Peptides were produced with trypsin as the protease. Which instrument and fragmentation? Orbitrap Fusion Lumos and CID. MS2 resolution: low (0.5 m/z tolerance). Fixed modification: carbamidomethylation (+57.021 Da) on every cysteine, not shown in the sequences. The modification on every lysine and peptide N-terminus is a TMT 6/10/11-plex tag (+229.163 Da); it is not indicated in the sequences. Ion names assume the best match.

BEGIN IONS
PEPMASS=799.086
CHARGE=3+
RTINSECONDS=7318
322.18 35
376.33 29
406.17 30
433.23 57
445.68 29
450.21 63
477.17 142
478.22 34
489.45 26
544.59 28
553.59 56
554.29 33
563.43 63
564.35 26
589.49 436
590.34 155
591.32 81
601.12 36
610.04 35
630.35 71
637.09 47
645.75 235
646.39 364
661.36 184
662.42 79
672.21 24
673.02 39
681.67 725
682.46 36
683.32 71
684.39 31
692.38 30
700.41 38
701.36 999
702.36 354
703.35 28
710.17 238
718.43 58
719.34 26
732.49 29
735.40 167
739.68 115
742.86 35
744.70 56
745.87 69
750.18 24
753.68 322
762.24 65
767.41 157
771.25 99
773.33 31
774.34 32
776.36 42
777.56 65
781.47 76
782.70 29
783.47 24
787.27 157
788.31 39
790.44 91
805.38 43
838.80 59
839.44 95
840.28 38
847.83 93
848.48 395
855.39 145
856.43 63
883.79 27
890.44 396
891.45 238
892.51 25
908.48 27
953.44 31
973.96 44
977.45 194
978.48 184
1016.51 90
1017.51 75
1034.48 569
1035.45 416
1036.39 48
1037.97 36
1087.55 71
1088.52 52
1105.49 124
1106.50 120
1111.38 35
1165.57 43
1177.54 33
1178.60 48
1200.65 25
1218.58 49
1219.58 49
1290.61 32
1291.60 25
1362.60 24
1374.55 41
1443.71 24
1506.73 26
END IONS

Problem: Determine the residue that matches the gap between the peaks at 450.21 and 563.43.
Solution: Here the gap is 113.22, a match for leucine or isoleucine (L/I) with its residue mass of 113.08.

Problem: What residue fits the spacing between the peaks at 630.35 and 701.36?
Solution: Gap 71.01: alanine (A), residue mass 71.04.

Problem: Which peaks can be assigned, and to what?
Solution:
y2: 322.18
y3: 450.21
y4: 563.43
y5: 692.38
y7: 890.44
y8: 977.45
y9: 1034.48
y10: 1105.49
y11: 1218.58
y14: 1443.71
y15^2: 771.25
y17^2: 847.83
b4: 630.35
b5: 701.36
b7: 855.39
b11: 1177.54
b11^2: 589.49
b12: 1290.61
b13^2: 681.67
b14^2: 710.17
b15^2: 753.68
y6-17: 776.36
y9-18: 1016.51
y10-18: 1087.55
y16-18^2: 790.44
b5-18: 683.32
b12^2 or y12^2: 645.75
y17-17^2 or y17-18^2: 839.44
y4 M+1: 564.35
b5-18 M+1: 684.39
b5 M+1: 702.36
b7 M+1: 856.43
y7 M+1: 891.45
y9 M+1: 1035.45
b12 M+1: 1291.60

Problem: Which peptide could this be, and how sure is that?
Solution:
#1 EAEAAPGPPGALAGSPTELQFR: almost certain

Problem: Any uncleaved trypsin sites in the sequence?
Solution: No.